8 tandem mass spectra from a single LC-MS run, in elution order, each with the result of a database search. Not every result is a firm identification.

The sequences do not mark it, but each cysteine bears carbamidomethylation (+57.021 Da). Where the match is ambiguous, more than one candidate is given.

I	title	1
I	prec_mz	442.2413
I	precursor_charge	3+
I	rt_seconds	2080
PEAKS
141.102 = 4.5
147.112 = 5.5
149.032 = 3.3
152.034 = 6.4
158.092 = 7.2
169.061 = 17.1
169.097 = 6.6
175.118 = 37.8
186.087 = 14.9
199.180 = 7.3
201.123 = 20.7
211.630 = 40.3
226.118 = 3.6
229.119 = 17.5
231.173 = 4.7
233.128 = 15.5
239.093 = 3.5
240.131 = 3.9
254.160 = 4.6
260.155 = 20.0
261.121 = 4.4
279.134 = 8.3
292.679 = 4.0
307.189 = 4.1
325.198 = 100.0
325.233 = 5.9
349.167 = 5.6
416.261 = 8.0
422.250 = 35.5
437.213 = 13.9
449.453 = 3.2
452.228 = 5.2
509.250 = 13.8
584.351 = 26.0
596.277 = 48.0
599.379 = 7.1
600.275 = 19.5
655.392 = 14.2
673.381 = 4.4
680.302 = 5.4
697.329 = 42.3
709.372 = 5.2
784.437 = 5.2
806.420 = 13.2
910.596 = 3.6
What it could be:
* RPAPPPISGGGYR 0.99
Mods: none
Chemical formula: C59H93N19O16
Share of listed intensity explained: 56%
Residues whose order the peaks leave open: R1-P2, P6-I7, G10-Y12
Labelled peaks:
325.20  b(3)
596.28  y(6)
211.63  b(4)^2
175.12  y(1)
422.25  b(4)
201.12  int IS
260.16  b(5)^2
509.25  y(5)
806.42  y(8)
158.09  y(1)-NH3
169.10  int PA
452.23  y(4)
254.16  b(2)
141.10  int PA-CO
307.19  b(3)-H2O

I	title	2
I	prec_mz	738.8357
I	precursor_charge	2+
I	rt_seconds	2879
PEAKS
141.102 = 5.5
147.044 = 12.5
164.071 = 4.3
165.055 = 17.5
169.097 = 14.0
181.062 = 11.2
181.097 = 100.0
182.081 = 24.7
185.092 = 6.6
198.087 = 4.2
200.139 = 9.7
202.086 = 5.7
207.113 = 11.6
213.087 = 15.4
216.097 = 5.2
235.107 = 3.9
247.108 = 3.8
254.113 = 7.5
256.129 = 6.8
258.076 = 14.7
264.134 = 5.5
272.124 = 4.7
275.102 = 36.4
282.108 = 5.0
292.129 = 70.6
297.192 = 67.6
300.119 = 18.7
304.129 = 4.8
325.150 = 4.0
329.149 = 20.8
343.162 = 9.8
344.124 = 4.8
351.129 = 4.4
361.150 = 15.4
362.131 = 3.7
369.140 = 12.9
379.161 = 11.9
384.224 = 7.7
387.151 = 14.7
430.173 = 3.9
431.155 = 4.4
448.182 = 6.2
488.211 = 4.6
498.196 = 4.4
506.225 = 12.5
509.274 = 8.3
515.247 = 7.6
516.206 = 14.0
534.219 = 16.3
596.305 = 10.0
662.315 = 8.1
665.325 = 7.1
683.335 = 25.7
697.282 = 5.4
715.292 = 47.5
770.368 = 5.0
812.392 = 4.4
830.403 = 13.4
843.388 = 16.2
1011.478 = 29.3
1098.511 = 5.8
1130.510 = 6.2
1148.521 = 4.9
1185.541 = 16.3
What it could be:
* YQSSPAKPDSSFY 0.99
Mods: none
Chemical formula: C67H93N15O23
Share of listed intensity explained: 57%
Residues whose order the peaks leave open: Y1-Q2, P5-A6, P8-S11
Labelled peaks:
292.13  b(2)
297.19  int PAK
715.29  y(6)
275.10  b(2)-NH3
1011.48  y(9)
182.08  y(1)
329.15  y(2)
300.12  int PDS
534.22  int PDSSF
1185.54  y(11)
843.39  y(7)
361.15  b(3)-H2O
387.15  int PDSS
379.16  b(3)
596.31  int PAKPDS
343.16  int SSPA
509.27  int PAKPD
384.22  int SPAK
254.11  int SSP-H2O
256.13  int SPA
1130.51  b(11)-H2O
448.18  b(4)-H2O
1098.51  y(10)
264.13  a(2)
697.28  y(6)-H2O
282.11  int PDS-H2O
1148.52  b(11)
272.12  int SSP
164.07  y(1)-H2O
362.13  b(3)-NH3

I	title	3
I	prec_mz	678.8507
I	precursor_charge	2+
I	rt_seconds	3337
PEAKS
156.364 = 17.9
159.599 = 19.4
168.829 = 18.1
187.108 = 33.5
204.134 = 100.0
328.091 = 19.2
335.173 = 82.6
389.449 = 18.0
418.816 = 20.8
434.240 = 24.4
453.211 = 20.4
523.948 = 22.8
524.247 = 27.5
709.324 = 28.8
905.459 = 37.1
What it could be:
* [Formyl]-SVTHANALTVMGK 0.60
* SVT[Formyl]HANALTVMGK 0.20
Positional isomers that this scan does not fully resolve.
Labelled peaks (best match):
204.13  y(2)
335.17  y(3)
905.46  b(9)-H2O
187.11  a(2)
709.32  b(7)
524.25  b(5)
434.24  y(4)
453.21  b(4)

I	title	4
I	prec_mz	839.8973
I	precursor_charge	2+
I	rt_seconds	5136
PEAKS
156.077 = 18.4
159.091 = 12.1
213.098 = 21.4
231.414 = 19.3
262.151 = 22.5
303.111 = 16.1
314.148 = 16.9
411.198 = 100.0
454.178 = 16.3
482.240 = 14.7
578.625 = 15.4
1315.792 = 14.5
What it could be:
* GMNFSVVVFDTAPTGH 0.90
Mods: none
Chemical formula: C75H111N19O23S
Share of listed intensity explained: 65%
Residues whose order the peaks leave open: G1-N3, F4-T11
Labelled peaks:
411.20  y(4)
213.10  y(2)
156.08  y(1)
314.15  y(3)
303.11  b(3)
482.24  y(5)

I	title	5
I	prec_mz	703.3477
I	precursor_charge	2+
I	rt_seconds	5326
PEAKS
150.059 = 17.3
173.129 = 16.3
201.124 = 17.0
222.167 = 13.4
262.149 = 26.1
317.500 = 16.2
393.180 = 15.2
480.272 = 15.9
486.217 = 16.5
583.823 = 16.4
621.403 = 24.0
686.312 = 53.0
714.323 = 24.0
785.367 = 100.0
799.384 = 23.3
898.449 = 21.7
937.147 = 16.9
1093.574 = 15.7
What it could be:
* VPSTEAEALASSLM 0.85
Mods: none
Chemical formula: C59H100N14O23S
Share of listed intensity explained: 40%
Residues whose order the peaks leave open: V1-E7, A10-L13
Labelled peaks:
785.37  b(8)
714.32  b(7)
898.45  b(9)
150.06  y(1)
486.22  int PSTEA

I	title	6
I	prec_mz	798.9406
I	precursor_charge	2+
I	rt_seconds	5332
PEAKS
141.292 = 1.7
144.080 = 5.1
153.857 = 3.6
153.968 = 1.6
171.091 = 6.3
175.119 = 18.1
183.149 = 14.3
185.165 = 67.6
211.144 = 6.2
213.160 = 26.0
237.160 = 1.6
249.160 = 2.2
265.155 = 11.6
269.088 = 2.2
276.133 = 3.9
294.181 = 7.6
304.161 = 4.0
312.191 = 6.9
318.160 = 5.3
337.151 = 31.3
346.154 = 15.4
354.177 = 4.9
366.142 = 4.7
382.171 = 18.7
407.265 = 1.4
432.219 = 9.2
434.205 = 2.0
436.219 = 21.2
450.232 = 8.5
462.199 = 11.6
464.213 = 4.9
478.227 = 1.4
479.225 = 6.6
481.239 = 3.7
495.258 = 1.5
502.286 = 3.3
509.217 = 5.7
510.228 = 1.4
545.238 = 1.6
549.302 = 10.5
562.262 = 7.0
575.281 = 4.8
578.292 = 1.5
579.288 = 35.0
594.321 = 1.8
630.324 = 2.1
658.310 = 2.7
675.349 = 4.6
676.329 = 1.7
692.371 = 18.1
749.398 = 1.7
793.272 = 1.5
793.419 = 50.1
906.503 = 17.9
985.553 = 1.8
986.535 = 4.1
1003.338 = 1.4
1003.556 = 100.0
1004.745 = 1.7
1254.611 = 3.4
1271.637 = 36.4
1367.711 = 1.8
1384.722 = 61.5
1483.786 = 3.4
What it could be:
* LVINGN[Ammonia-loss]PITIFQER 0.35
* LVIN[Ammonia-loss]GNPITIFQER 0.35
Positional isomers that this scan does not fully resolve.
Labelled peaks (best match):
1003.56  y(8)
185.17  a(2)
1384.72  y(12)
793.42  y(6)
1271.64  y(11)
579.29  y(4)
213.16  b(2)
382.17  int INGN[Ammonia-loss]
175.12  y(1)
692.37  y(5)
906.50  y(7)
183.15  int PI-CO
432.22  y(3)
294.18  int PIT-H2O
562.26  y(4)-NH3
312.19  int PIT
211.14  int PI
366.14  int NGN[Ammonia-loss]P
675.35  y(5)-NH3
986.54  y(8)-NH3
304.16  y(2)
276.13  int FQ
1483.79  y(13)
1254.61  y(11)-NH3
502.29  y(8)^2
269.09  int NGN[Ammonia-loss]
985.55  y(8)-H2O
594.32  b(6)

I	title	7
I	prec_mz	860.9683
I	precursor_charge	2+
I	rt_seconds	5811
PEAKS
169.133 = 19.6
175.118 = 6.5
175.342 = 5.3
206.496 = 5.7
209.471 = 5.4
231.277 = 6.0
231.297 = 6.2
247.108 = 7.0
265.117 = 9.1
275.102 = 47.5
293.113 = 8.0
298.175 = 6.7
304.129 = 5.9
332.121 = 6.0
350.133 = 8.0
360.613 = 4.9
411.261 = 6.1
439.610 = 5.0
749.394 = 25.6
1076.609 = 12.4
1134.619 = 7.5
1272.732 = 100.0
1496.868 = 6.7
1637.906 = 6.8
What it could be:
* EYGVPVTLIGEAVFAR 0.90
Mods: none
Chemical formula: C80H125N19O23
Share of listed intensity explained: 72%
Residues whose order the peaks leave open: E1-Y2, P5-V6, T7-I9, G10-A15
Labelled peaks:
1272.73  y(12)
275.10  b(2)-H2O
749.39  y(7)
1076.61  y(10)
265.12  a(2)
293.11  b(2)
350.13  b(3)
298.18  int PVT
175.12  y(1)
411.26  int PVTL
332.12  b(3)-H2O

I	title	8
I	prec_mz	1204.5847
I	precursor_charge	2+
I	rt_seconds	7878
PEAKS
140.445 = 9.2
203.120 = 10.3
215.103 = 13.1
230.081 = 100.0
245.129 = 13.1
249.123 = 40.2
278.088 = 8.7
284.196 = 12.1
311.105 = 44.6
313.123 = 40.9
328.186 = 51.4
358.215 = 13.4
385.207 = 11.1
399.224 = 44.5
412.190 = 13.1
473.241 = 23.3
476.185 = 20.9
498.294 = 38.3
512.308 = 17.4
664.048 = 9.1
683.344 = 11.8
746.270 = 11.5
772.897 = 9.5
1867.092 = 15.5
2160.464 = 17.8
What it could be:
* VDIVAINDPFIDLNYMVYM[Oxidation]F 0.90
Mods: oxidation on M19
Chemical formula: C113H166N22O32S2
Share of listed intensity explained: 52%
Residues whose order the peaks leave open: V1-D2, V4-A5, I6-V17, M19-F20
Labelled peaks:
328.19  b(3)
399.22  int DIVA
313.12  y(2)
249.12  y(2)-CH4SO
498.29  b(5)
473.24  int DPFI
476.19  y(3)
358.22  int PFI
215.10  b(2)
412.19  y(3)-CH4SO
284.20  int IVA

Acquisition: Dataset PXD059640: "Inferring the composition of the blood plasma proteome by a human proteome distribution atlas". Origin (species): Homo sapiens. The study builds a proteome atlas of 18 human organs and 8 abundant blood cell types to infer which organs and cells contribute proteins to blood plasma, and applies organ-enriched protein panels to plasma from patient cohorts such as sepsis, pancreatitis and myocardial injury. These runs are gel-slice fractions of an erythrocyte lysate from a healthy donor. enzyme=trypsin. Setup: Q Exactive, HCD.